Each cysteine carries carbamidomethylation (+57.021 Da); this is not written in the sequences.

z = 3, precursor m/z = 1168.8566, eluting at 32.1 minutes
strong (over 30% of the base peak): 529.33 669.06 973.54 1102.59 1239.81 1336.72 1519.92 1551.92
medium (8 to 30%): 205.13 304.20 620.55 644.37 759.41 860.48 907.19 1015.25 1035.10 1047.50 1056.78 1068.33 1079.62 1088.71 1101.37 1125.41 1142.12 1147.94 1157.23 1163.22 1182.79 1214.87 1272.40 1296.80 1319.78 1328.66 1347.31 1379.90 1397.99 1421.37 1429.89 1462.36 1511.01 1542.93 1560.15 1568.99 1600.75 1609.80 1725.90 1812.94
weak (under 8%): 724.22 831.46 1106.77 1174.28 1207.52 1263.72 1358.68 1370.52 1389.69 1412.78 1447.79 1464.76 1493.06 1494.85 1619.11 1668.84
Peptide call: GFVVDETTIDDHM[+15.9949]SESGGFQPHEITDDGISPR (confidence 0.99)
Chemical formula: C148H222N40O57S | Calculated monoisotopic mass: 3503.5423 Da | Precursor error: +1.6 ppm | Matched intensity: 61% | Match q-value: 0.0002 | Neutral mass: 3503.548 Da
Matched peaks:
205.13: b2
304.20: b3
529.33: y5
620.55: y11^2+
644.37: y6
669.06: y12^2+
759.41: y7
831.46: b8-18
860.48: y8
907.19: y17^2+
973.54: y9
1015.25: y19^2+
1035.10: y28^3+
1079.62: y20-18^2+
1088.71: y20^2+
1102.59: y10
1157.23: y21^2+
1163.22: p-18^3+
1214.87: y22^2+
1239.81: y11
1272.40: y23^2+
1328.66: y24^2+
1336.72: y12
1429.89: y26^2+
1447.79: y13-17
1464.76: y13
1542.93: y28-18^2+
1551.92: y28^2+
1668.84: y15
1725.90: y16
1812.94: y17

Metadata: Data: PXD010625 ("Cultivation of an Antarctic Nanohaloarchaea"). Sample details: run type: fraction series; organism: Candidatus Nanohaloarchaeum antarcticus with Halorubrum lacusprofundi (enrichment co-culture); material: cells (whole cell protein extract); extract: SDS-PAGE gel slice, in-gel trypsin digest; fraction: gel slice 52-95 kDa. Cleaved with trypsin. Instrument: Orbitrap Fusion Lumos. Fragment m/z values are accurate only to about 0.5.